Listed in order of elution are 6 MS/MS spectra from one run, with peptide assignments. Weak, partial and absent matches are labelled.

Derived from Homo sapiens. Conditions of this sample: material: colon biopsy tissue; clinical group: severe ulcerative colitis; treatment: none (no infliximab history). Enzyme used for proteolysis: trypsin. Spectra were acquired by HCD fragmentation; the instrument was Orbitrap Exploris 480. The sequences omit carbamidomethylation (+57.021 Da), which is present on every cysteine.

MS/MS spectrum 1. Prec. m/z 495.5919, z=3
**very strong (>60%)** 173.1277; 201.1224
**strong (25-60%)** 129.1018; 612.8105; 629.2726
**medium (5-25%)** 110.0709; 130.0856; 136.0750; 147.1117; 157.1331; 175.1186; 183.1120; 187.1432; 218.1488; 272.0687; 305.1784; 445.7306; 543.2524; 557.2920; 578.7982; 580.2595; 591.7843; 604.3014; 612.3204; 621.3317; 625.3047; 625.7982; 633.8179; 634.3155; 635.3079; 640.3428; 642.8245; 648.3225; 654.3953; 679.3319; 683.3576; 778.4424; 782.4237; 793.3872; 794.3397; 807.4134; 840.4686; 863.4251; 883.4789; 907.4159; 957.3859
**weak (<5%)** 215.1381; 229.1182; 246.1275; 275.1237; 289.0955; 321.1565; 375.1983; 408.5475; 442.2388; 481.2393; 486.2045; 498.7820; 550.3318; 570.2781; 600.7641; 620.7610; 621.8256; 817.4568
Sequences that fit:
1) SIQCLTVHK(carb)NGGK (85%)
Chemical formula: C61H105N21O20S; Intensity explained: 53%; Protein: WD repeat-containing protein 1 (WDR1, O75083); Protein positions: 322-334; Taxon: Homo sapiens; Measured neutral mass: 1483.754 Da
Assigned peaks: [(110.0709, "Imm-H"), (129.1018, "y1-H2O"), (130.0856, "y1-NH3"), (147.1117, "y1"), (173.1277, "a2"), (183.1120, "b2-H2O"), (187.1432, "int LT-CO"), (201.1224, "b2"), (215.1381, "int LT"), (289.0955, "int QC"), (375.1983, "y4"), (442.2388, "y8^2"), (498.7820, "y9^2"), (570.2781, "y10-NH3^2"), (578.7982, "y10^2"), (604.3014, "b10-NH3^2"), (612.8105, "b10^2"), (633.8179, "y11-H2O^2"), (634.3155, "y11-NH3^2"), (642.8245, "y11^2"), (683.3576, "y6"), (782.4237, "y7"), (883.4789, "y8")]

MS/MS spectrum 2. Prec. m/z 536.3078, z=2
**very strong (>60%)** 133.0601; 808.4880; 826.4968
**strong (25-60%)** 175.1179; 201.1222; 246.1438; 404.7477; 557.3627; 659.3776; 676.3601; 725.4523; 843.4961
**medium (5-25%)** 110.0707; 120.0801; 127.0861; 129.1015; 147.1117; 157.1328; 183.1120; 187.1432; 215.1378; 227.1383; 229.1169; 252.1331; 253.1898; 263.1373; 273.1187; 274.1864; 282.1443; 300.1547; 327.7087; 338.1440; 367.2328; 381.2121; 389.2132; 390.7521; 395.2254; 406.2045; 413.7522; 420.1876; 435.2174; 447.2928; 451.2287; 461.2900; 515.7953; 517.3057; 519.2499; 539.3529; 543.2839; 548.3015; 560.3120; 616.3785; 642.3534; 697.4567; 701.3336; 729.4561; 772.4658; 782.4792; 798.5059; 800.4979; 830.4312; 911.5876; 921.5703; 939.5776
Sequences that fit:
1) EVALVK(carb)DVR (90%)
Chemical formula: C46H82N14O15; Intensity explained: 24%; Protein: Microtubule-associated protein 4 (MAP4, P27816); Protein positions: 313-321; Taxon: Homo sapiens; Measured neutral mass: 1070.601 Da
Assigned peaks: [(175.1179, "y1"), (201.1222, "a2"), (229.1169, "b2"), (274.1864, "y2"), (282.1443, "b3-H2O"), (300.1547, "b3"), (389.2132, "y3"), (395.2254, "b4-H2O"), (543.2839, "y4-NH3"), (560.3120, "y4"), (642.3534, "y5-NH3"), (659.3776, "y5"), (772.4658, "y6"), (843.4961, "y7")]

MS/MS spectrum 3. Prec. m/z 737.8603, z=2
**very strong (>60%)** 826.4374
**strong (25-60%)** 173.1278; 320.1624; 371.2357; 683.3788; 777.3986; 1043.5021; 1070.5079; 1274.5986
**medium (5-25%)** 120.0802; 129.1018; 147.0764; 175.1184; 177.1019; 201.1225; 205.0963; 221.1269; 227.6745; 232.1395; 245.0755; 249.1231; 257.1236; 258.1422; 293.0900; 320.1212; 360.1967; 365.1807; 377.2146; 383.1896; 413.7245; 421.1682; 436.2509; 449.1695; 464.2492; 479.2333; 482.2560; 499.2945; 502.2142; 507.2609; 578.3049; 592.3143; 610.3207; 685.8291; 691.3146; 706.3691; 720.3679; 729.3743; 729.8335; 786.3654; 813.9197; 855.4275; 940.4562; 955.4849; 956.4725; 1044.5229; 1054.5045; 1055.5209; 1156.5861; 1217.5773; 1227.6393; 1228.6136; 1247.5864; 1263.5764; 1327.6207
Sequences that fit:
1) SLGFDEPTEQPVR (99%)
Chemical formula: C64H99N17O23; Intensity explained: 46%; Protein: Jupiter microtubule associated homolog 1 (JPT1, Q9UK76); Protein positions: 31-43; Taxon: Homo sapiens; Measured neutral mass: 1473.706 Da
Assigned peaks: [(120.0802, "Imm-F"), (173.1278, "a2"), (175.1184, "y1"), (177.1019, "int GF-CO"), (201.1225, "b2"), (205.0963, "int GF"), (245.0755, "int DE"), (258.1422, "b3"), (320.1212, "int GFD"), (371.2357, "y3"), (413.7245, "y7^2"), (499.2945, "y4"), (610.3207, "y5-H2O"), (685.8291, "y12-NH3^2"), (826.4374, "y7"), (955.4849, "y8"), (1070.5079, "y9"), (1217.5773, "y10"), (1274.5986, "y11")]

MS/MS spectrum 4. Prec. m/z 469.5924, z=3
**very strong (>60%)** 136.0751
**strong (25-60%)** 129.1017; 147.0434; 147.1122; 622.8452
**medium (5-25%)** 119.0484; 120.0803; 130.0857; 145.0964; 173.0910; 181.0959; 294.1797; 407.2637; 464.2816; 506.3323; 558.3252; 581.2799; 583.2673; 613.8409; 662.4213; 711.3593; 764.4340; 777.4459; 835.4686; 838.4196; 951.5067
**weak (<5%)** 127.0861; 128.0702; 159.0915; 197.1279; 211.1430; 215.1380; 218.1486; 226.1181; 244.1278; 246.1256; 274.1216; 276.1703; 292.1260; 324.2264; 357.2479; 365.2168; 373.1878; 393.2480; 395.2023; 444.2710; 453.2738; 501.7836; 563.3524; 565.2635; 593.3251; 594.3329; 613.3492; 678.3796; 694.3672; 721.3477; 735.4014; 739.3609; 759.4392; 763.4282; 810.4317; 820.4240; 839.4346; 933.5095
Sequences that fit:
1) YQLD(-h2o)KDGVVLFK (85%)
Chemical formula: C67H103N15O18; Intensity explained: 50%; Protein: Protein disulfide-isomerase (P4HB, P07237); Protein positions: 196-207; Taxon: Homo sapiens; Measured neutral mass: 1405.755 Da
Assigned peaks: [(120.0803, "Imm-F"), (129.1017, "y1-H2O"), (130.0857, "y1-NH3"), (136.0751, "Imm-Y"), (147.1122, "y1"), (226.1181, "int D(-h2o)K"), (244.1278, "int KD"), (276.1703, "y2-H2O"), (292.1260, "b2"), (294.1797, "y2"), (407.2637, "y3"), (444.2710, "y8-H2O^2"), (453.2738, "y8^2"), (501.7836, "y9^2"), (506.3323, "y4"), (558.3252, "y10^2"), (613.3492, "y11-H2O^2"), (613.8409, "y11-NH3^2"), (662.4213, "y6"), (759.4392, "y7-H2O"), (777.4459, "y7")]

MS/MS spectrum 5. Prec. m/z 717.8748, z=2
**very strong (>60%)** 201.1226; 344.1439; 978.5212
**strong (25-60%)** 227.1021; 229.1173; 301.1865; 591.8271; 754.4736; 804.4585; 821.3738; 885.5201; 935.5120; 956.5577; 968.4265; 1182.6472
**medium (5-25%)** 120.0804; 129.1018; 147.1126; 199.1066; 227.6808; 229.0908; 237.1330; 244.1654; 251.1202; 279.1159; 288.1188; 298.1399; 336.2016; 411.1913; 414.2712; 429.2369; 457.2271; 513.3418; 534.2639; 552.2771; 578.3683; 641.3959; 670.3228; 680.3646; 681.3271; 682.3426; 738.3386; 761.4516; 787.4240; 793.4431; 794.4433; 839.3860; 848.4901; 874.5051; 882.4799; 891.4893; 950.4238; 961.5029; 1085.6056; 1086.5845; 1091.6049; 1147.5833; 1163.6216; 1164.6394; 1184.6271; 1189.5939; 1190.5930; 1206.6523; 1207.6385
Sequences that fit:
1) DIDISSPEFK(carb)IK (90%)
Chemical formula: C64H103N15O22; Intensity explained: 37%; Protein: Neuroblast differentiation-associated protein AHNAK (AHNAK, Q09666); Protein positions: 172-183; Taxon: Homo sapiens; Measured neutral mass: 1433.735 Da
Assigned peaks: [(120.0804, "Imm-F"), (129.1018, "y1-H2O"), (147.1126, "y1"), (201.1226, "a2"), (229.1173, "b2"), (344.1439, "b3"), (414.2712, "y3-NH3"), (457.2271, "b4"), (578.3683, "y4"), (787.4240, "y6-NH3"), (804.4585, "y6"), (891.4893, "y7"), (961.5029, "y8-NH3"), (978.5212, "y8"), (1091.6049, "y9")]

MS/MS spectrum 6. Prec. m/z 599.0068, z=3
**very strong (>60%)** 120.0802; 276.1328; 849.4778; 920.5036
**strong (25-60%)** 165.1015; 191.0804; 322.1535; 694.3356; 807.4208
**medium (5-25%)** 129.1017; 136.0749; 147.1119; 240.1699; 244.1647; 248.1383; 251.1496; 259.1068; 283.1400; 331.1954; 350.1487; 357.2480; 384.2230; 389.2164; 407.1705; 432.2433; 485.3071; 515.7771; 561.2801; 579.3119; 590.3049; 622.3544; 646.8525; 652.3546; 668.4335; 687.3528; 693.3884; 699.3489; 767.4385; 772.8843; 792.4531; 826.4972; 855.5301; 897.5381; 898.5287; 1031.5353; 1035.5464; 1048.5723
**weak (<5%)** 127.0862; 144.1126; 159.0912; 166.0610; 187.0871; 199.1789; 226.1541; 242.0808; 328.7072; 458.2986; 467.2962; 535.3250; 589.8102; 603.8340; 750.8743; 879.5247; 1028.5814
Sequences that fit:
1) K(carb)ISLPGQMAGTPITPLK (40%)
Measured neutral mass: 1793.999 Da
Assigned peaks: [(129.1017, "y1-H2O"), (144.1126, "a1"), (147.1119, "y1"), (357.2480, "y3"), (384.2230, "b7^2"), (458.2986, "y4"), (467.2962, "b4-H2O"), (485.3071, "b4"), (622.3544, "b6-NH3"), (646.8525, "y13-H2O^2"), (668.4335, "y6"), (767.4385, "b7"), (826.4972, "y8"), (879.5247, "y9-H2O"), (897.5381, "y9"), (1028.5814, "y10")]